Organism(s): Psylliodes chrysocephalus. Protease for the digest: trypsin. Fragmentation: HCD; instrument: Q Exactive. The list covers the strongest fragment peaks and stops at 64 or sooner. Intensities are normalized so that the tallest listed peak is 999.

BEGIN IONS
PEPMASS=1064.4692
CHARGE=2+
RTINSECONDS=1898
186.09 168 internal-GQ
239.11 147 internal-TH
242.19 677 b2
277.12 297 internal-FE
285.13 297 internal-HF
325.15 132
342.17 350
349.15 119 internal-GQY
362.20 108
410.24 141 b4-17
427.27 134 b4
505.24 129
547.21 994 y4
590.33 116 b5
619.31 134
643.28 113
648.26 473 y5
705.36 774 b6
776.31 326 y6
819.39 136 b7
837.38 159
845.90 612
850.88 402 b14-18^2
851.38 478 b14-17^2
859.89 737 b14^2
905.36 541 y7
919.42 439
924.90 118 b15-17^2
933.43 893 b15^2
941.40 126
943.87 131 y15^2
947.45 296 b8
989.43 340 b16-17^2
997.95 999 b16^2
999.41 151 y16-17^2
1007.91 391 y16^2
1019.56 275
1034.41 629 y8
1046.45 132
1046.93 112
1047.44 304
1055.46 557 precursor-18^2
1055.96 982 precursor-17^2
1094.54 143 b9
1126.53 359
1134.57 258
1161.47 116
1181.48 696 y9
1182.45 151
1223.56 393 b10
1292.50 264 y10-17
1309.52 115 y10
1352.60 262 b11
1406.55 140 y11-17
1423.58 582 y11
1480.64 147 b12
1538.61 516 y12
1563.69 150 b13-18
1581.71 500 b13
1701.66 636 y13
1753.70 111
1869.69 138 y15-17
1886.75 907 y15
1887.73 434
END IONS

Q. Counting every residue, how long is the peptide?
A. The peptide is 17 residues long.

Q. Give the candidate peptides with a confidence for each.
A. LKGQYDNQFEEQTHFED [99%]

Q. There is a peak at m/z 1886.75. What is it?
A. m/z 1886.75 is assigned as y15, that is, the last 15 residues (GQYDNQFEEQTHFED), charge 1+.

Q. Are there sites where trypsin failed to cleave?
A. Missed sites: 1, after K2.

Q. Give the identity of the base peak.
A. Peak m/z 997.95 -> b16^2: the first 16 residues (LKGQYDNQFEEQTHFE), charge 2+.

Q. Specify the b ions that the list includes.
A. b2, b4, b5, b6, b7, b8, b9, b10, b11, b12, b13, b14, b15 and b16.